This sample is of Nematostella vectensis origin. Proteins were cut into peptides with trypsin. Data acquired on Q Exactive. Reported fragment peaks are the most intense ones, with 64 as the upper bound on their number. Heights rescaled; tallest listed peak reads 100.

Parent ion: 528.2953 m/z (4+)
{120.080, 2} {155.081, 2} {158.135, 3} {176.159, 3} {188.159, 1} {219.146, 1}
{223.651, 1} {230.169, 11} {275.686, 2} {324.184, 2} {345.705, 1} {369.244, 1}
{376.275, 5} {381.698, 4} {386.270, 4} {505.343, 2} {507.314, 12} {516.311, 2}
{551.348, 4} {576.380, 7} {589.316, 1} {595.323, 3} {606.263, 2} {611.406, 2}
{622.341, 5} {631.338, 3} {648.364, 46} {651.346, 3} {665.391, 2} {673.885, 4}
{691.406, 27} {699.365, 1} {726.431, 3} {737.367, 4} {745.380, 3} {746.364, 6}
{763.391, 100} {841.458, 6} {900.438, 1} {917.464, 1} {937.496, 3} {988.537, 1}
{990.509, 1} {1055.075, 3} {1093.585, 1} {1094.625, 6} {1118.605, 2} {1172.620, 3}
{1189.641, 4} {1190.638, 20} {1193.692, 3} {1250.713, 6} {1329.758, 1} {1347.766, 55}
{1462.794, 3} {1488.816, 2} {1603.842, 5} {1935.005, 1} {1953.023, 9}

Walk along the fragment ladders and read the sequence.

Neutral precursor mass: 2109.152 Da, from m/z 528.2953 at charge 4+.

y series | from C-terminus | start H2O + H+ (19.018):
y1 376.275: +357.257 = K(+229.16)
y2 507.314: +131.039 = M
y3 622.341: +115.027 = D
y4 737.367: +115.026 = D
y5 1094.625: +357.258 = K(+229.16)
y6 1193.692: +99.067 = V
y7 1250.713: +57.021 = G
y8 1347.766: +97.053 = P
y9 1462.794: +115.028 = D
MH+ exceeds the last y ion by 647.37, corresponding to a gap that this step does not resolve

b ions: N-terminus first, starting mass one proton (1.007):
b1 386.270: +385.263 = R with the terminal +229.16
b3 648.364: +262.094 = a mass that would fit D + F, or M + M
b4 763.391: +115.027 = D
b6 917.464: +154.073 = a mass that would fit G + P
b ion 1488.816: +571.352 = a gap that this step does not resolve
b ion 1603.842: +115.026 = D
From the last b ion up to MH+ less water: 488.31 = a mass that would fit K(+229.16) + M

That gives [+229.1629]-R{262.094}DPGVK[+229.1629]DDMK[+229.1629]; these steps do not settle the rest.

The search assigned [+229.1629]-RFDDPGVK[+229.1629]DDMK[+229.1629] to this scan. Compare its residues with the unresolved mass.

- FD: calculated 262.095, observed 262.094
Its calculated mass is 2109.150 Da, and the precursor gives 2109.152.

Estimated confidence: very high, 99%
Fragment matches: 120.080 imm F | 155.081 PG internal | 230.169 intact tag | 376.275 y1 | 386.270 b1 | 505.343 a2 | 507.314 y2 | 516.311 b2-NH3 | 611.406 PGVK[+229.1629] internal | 622.341 y3 | 631.338 b3-NH3 | 648.364 b3 | 726.431 PGVK[+229.1629]D internal | 737.367 y4 | 745.380 b4-H2O | 746.364 b4-NH3 | 763.391 b4 | 841.458 PGVK[+229.1629]DD internal | 900.438 b6-NH3 | 917.464 b6 | 1094.625 y5 | 1193.692 y6 | 1250.713 y7 | 1329.758 y8-H2O | 1347.766 y8 | 1462.794 y9 | 1488.816 b9 | 1603.842 b10